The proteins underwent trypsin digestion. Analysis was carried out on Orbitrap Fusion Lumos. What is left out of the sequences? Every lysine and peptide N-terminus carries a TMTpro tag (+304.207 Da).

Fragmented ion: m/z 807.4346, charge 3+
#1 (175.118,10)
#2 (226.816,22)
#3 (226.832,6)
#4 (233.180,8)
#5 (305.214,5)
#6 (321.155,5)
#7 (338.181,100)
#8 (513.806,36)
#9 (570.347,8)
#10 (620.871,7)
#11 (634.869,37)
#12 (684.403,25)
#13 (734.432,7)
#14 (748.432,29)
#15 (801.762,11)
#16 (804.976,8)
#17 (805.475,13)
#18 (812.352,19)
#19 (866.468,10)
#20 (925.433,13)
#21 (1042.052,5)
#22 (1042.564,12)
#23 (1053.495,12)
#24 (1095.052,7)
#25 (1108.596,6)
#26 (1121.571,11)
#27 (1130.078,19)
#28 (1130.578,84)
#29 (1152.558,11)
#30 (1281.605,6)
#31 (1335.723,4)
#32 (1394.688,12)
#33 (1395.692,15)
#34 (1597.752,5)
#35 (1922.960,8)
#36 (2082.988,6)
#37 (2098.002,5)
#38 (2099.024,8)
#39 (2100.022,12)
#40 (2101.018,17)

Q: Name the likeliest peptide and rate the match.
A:
#1 SKSDLEVQLSSNADYR (near certain, 99%)

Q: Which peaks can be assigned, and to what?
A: y1 at 175.118 | tag ion at 305.214 | y2-NH3 at 321.155 | y2 at 338.181 | b4++ at 513.806 | b5++ at 570.347 | b6++ at 634.869 | b7++ at 684.403 | b8++ at 748.432 | p-NH3+++ at 801.762 | b9++ at 804.976 | b9++ isotope at 805.475 | y7 at 812.352 | y8 at 925.433 | b14++ at 1042.052 | y9 at 1053.495 | y10 at 1152.558 | y11 at 1281.605 | y12 at 1394.688 | y12 isotope at 1395.692

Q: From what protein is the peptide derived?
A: Uncharacterized protein (Bd0401, Q6MQQ9), residues 465 to 480.

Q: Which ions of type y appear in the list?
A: y1, y2, y7, y8, y9, y10, y11 and y12.